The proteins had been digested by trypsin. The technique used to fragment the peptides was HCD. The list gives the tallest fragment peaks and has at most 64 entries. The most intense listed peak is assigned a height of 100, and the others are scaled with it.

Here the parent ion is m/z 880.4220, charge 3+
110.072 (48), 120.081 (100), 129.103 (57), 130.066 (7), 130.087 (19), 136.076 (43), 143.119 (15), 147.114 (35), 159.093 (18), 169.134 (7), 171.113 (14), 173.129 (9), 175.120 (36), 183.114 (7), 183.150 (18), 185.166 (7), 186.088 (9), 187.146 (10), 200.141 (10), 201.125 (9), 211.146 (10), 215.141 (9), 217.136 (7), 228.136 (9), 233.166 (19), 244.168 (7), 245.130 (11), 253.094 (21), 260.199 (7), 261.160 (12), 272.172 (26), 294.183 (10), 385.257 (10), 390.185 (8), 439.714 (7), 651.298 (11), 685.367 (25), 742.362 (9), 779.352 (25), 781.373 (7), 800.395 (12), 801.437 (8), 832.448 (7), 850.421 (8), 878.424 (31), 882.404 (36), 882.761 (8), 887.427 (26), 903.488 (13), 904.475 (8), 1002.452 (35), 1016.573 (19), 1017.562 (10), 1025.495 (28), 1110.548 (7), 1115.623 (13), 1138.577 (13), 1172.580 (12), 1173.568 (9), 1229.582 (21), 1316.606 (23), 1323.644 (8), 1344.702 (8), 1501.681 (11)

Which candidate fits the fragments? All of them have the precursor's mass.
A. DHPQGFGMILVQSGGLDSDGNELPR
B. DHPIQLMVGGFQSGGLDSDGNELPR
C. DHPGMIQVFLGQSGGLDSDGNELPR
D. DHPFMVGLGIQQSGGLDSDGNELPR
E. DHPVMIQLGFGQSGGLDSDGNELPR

Answer: C
How many b and y ions does each candidate match? 11 for A, 11 for B, 19 for C, 11 for D and 13 for E.

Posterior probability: 99%
Labelled peaks: 120.081 = imm(F); 110.072 = imm(H); 175.120 = y1; 1002.452 = y9; 878.424 = b8; 1025.495 = b9; 887.427 = y8; 272.172 = y2; 685.367 = y6; 779.352 = b7; 1316.606 = y13; 253.094 = b2; 1229.582 = y12; 233.166 = internal FL-CO; 183.150 = internal LP-CO; 143.119 = internal LG-CO; 171.113 = internal LG; 1138.577 = b10; 800.395 = y7; 261.160 = internal FL; 1501.681 = y15; 651.298 = b6; 385.257 = y3; 211.146 = internal LP; 200.141 = internal QV-CO; 186.088 = internal GQ; 228.136 = internal QV; 1323.644 = b12; 390.185 = b7++; 439.714 = b8++